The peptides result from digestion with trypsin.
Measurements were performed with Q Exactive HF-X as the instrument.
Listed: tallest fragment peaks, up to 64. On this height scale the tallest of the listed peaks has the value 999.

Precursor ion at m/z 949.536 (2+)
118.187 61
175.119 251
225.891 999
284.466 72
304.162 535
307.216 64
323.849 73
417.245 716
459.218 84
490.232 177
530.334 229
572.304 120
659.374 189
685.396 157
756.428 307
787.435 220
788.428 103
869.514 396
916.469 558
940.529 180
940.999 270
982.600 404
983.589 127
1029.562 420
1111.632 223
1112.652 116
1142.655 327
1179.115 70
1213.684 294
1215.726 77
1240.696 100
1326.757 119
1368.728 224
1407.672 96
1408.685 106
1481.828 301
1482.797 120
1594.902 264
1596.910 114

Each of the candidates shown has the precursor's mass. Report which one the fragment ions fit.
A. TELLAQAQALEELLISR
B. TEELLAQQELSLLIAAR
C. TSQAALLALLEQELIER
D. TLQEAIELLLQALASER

Answer: C (TSQAALLALLEQELIER). The number of matched b and y ions is 1 for A, 1 for B, 21 for C and 3 for D.

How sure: 0.99
Peak annotations:
- 175.119: y1
- 304.162: y2
- 417.245: y3
- 459.218: b5
- 530.334: y4
- 572.304: b6
- 659.374: y5
- 685.396: b7
- 756.428: b8
- 787.435: y6
- 869.514: b9
- 916.469: y7
- 940.529: parent-H2O++
- 982.600: b10
- 1029.562: y8
- 1111.632: b11
- 1142.655: y9
- 1213.684: y10
- 1326.757: y11
- 1368.728: b13
- 1481.828: b14
- 1594.902: b15